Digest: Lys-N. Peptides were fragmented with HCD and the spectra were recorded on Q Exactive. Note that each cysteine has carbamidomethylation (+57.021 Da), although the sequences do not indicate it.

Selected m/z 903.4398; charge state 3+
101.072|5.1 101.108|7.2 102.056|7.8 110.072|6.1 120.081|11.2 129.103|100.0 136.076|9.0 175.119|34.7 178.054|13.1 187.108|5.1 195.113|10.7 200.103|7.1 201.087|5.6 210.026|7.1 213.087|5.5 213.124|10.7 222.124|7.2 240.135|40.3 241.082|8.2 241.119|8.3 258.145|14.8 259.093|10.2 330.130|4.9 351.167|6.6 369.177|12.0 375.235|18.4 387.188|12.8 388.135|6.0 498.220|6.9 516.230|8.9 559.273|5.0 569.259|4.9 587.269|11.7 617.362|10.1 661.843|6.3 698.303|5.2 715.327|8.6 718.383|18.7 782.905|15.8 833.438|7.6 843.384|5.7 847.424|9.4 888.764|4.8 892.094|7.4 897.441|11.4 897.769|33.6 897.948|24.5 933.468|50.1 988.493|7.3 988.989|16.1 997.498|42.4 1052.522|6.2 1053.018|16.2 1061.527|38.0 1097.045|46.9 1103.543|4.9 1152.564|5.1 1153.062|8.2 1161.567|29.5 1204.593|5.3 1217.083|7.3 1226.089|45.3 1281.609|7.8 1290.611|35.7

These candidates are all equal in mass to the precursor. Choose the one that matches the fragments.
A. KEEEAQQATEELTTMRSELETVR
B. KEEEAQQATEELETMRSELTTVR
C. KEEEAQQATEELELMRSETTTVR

It is A, KEEEAQQATEELTTMRSELETVR.

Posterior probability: 0.99
Explained peaks:
- y16²⁺, 933.47
- y19²⁺, 1097.05
- y21²⁺, 1226.09
- y17²⁺, 997.50
- b2-H2O, 240.14
- y18²⁺, 1061.53
- y22²⁺, 1290.61
- y1, 175.12
- parent-NH3³⁺, 897.77
- y20²⁺, 1161.57
- y15²⁺, 897.95
- y12²⁺, 718.38
- y3, 375.24
- y18-NH3²⁺, 1053.02
- y17-NH3²⁺, 988.99
- y13²⁺, 782.91
- b2, 258.15
- b3, 387.19
- b3-H2O, 369.18
- b5, 587.27
- parent-H2O³⁺, 897.44
- internal EE, 259.09
- y5, 617.36
- y14²⁺, 847.42
- b4, 516.23
- b6, 715.33
- b2-NH3, 241.12
- y20-NH3²⁺, 1153.06
- internal EE-H2O, 241.08
- y22-H2O²⁺, 1281.61
- immonium E, 102.06
- y7, 833.44
- y21-H2O²⁺, 1217.08
- y17-H2O²⁺, 988.49
- a1, 101.11
- internal AQ, 200.10
- b4-H2O, 498.22
- y11²⁺, 661.84
- y18-H2O²⁺, 1052.52
- internal EEE, 388.14
- b7, 843.38
- internal EA, 201.09
- y10-NH3, 1204.59
- b6-NH3, 698.30
- immonium Q, 101.07
- y20-H2O²⁺, 1152.56
- a5, 559.27
- y9-NH3, 1103.54
- internal EEA, 330.13
- b5-H2O, 569.26